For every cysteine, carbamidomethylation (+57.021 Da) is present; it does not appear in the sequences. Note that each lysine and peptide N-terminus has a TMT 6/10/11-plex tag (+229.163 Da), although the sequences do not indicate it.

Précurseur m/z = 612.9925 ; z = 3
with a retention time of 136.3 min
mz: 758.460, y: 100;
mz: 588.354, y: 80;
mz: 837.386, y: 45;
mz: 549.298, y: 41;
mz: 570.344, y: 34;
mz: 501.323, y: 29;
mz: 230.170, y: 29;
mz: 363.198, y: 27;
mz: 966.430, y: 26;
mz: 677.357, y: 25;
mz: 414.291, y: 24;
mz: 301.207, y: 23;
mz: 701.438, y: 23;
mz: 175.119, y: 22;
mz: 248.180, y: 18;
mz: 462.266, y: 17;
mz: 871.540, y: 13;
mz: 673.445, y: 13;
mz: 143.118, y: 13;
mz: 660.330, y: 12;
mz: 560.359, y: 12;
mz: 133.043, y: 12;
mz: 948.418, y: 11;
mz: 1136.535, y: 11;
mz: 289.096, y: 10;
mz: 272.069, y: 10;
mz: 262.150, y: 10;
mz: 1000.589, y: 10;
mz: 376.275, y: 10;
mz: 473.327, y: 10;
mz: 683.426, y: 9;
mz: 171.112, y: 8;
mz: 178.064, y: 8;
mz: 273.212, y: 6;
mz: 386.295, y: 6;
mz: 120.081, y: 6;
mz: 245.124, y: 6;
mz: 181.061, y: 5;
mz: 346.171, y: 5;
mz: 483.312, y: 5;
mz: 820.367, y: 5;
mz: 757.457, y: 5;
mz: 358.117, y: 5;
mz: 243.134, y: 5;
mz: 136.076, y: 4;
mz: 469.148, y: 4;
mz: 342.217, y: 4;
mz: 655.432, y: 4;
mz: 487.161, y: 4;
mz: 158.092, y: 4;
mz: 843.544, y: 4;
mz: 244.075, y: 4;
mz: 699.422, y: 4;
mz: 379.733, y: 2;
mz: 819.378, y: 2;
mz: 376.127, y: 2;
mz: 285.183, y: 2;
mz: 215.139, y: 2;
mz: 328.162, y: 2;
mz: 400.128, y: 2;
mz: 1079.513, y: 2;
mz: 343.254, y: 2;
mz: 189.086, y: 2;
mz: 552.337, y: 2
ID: AISSIGLECQSVTSR 0.99
Mass error: -3.1 ppm
Explained intensity: 88%
Cleavages seen: 14 of 14
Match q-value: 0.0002
Protein: Resistin (RETN, Q9HD89)
Protein positions: 43-57
Organism: Homo sapiens
Residues the ladder does not order: none
Interpreted peaks: {"133.043": "immonium C(cam)", "143.118": "int. IG-CO", "158.092": "y1-NH3", "171.112": "int. IG", "175.119": "y1", "189.086": "int. TS", "215.139": "int. LE-CO", "230.170": "whole tag", "243.134": "int. LE", "245.124": "y2-NH3", "262.150": "y2", "273.212": "a1", "289.096": "int. CQ", "301.207": "b1", "346.171": "y3-NH3", "358.117": "int. CQS-H2O", "363.198": "y3", "376.127": "int. CQS", "386.295": "a2", "414.291": "b2", "462.266": "y4", "473.327": "a3", "483.312": "b3-H2O", "501.323": "b3", "549.298": "y5", "560.359": "a4", "570.344": "b4-H2O", "588.354": "b4", "660.330": "y6-NH3", "673.445": "a5", "677.357": "y6", "683.426": "b5-H2O", "701.438": "b5", "758.460": "b6", "819.378": "y7-H2O", "820.367": "y7-NH3", "837.386": "y7", "843.544": "a7", "871.540": "b7", "948.418": "y8-H2O", "966.430": "y8", "1000.589": "b8", "1079.513": "y9", "1136.535": "y10"}

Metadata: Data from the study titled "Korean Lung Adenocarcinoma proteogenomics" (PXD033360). The origin of the sample is Homo sapiens. Sample conditions: material: lung tissue; clinical group: never-smoker lung adenocarcinoma without EGFR or ALK alteration; extract: tryptic peptides, high-pH reversed-phase fraction, global proteome; fraction: 21. The proteins were cleaved with trypsin. The spectra come from Q Exactive, and fragmentation was by HCD.